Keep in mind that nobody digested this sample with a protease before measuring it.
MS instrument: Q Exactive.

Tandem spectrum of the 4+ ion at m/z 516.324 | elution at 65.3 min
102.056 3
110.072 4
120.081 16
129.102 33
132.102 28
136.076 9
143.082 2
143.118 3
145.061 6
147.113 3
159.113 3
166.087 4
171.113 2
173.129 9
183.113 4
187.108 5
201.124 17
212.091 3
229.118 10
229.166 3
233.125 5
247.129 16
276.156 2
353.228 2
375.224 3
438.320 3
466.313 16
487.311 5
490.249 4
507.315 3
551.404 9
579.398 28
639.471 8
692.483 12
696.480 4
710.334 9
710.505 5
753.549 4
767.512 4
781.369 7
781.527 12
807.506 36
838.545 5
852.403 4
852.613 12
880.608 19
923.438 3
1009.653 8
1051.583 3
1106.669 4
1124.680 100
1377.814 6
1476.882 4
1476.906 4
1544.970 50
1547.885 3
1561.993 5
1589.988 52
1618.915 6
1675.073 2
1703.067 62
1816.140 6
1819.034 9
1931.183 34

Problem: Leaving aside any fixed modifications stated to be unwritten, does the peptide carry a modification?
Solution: The answer is no.

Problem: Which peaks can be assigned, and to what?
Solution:
ion	m/z
b10	1124.68
b15	1703.07
b14	1589.99
b17	1931.18
y1	132.10
PRVLL internal	579.40
b8	880.61
y2	247.13
PRVL internal	466.31
PRVLLL internal	692.48
a8	852.61
y2-H2O	229.12
b5	639.47
b9	1009.65
b16	1816.14
a14	1561.99
b6	710.51
b10-H2O	1106.67
b13	1476.91
AV-CO internal	143.12
imm(E)	102.06
a15	1675.07
AV internal	171.11
PRV internal	353.23
AA internal	143.08

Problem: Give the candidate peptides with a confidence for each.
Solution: LRKIKAAVEDPRVLLLDL
Probability: 99%
Close rivals: n/a